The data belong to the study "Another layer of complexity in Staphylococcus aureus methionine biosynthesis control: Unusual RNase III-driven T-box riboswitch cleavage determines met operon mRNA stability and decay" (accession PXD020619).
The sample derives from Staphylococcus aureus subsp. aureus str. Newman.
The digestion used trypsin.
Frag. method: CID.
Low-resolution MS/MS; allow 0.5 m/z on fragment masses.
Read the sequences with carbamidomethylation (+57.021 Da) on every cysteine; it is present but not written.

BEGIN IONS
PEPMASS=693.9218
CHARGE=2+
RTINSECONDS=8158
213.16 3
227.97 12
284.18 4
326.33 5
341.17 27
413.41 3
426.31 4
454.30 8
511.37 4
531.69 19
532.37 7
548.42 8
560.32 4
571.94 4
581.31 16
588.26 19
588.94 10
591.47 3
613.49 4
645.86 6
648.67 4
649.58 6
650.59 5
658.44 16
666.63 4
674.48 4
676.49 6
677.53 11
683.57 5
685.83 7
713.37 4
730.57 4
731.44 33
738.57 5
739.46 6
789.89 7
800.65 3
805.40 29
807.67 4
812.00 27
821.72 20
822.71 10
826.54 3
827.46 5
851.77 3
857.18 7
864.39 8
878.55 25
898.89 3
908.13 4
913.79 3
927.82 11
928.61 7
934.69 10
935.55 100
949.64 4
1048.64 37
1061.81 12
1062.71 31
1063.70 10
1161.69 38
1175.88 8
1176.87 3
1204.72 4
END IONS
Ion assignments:
y5 591.47
y6 +F 738.57
y7^2+ +I 426.31
y9 +PL 1061.81
y9^2+ 531.69
y10^2+ +L 588.26
b2 +IV 213.16
b3 +L 326.33
b6 +PLI 649.58
Likeliest peptide: IVLPLIFSSIER [90%]
Molecular formula: C66H111N15O17; Monoisotopic mass: 1385.8282 Da; Bonds covered: 5 of 11; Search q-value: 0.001; Protein match: Cobalt transport family protein (NWMN_2581, A0A0H3KJ95); Taxon: Staphylococcus aureus